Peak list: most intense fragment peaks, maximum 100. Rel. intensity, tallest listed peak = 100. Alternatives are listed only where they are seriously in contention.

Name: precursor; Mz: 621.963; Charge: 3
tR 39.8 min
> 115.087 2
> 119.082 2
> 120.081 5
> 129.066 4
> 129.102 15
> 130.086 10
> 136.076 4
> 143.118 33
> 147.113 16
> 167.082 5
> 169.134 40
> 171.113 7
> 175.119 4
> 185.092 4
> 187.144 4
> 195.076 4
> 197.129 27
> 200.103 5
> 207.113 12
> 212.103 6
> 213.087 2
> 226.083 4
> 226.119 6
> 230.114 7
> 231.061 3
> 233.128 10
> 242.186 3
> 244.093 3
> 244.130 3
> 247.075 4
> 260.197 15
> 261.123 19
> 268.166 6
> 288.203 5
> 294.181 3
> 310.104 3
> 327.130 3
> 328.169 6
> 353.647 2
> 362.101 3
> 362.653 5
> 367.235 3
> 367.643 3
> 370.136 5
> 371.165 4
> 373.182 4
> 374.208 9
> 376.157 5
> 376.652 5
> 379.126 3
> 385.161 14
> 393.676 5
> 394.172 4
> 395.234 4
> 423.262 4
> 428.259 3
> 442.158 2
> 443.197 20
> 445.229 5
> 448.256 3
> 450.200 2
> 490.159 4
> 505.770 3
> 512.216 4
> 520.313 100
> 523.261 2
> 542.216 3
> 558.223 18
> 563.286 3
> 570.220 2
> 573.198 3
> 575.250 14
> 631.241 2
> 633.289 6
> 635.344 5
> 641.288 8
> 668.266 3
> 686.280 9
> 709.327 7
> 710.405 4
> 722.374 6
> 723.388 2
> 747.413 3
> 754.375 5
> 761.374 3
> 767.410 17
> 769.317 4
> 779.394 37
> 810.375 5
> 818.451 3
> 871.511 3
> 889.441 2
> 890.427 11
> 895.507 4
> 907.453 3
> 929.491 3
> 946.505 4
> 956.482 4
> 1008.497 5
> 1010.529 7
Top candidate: GLPVMDDQTQGSDPYIK
ID confidence: 99%
Other possibilities: none close
Mods: none; Elemental formula: C80H126N20O29S; Calculated monoisotopic mass: 1862.8720 Da; Matched intensity: 47%; Backbone bonds with an ion: 12 of 16; Neutral mass: 1862.867 Da; Order taken from the database: G1-L2, M5-Q8
Matched peaks:
147.113  y1
260.197  y2
423.262  y3
520.313  y4
635.344  y5
722.374  y6
779.394  y7
907.453  y8
1008.497  y9
171.113  b2
268.166  b3
367.235  b4
129.102  y1-H2O
130.086  y1-NH3
242.186  y2-H2O
889.441  y8-H2O
890.427  y8-NH3
445.229  y8-H2O²⁺
143.118  a2
328.169  internal PVM
362.101  internal MDD
374.208  internal PYI
443.197  internal PVMD
490.159  internal MDDQ
558.223  internal PVMDD
686.280  internal PVMDDQ
136.076  Y immonium

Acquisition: The sample analysed here came from Homo sapiens. The fragmentation method was HCD.